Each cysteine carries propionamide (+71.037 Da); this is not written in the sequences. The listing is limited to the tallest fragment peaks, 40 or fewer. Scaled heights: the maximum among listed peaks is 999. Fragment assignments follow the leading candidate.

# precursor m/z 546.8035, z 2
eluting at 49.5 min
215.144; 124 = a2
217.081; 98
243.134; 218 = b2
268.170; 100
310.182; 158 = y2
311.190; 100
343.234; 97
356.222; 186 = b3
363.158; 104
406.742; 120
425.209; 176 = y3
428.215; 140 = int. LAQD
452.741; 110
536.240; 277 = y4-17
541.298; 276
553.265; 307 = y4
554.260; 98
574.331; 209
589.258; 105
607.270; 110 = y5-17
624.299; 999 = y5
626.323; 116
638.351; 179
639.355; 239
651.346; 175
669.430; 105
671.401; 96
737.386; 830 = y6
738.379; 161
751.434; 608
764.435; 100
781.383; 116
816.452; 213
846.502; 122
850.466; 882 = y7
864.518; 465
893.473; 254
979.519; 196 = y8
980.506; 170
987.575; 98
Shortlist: {"LELLAQDYK": "99%"}
Mods: none; Formula: C50H81N11O16; Monoisotopic mass: 1091.5863 Da; Precursor error: +5.6 ppm; Share of listed intensity explained: 50%; From protein: Mitofusin-2 (MFN2, O95140); Peptide ends: one end was not made by the enzyme; Order not shown by the fragments: Y8-K9

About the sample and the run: Organism(s): Homo sapiens. Digested with trypsin. MS used: timsTOF Pro.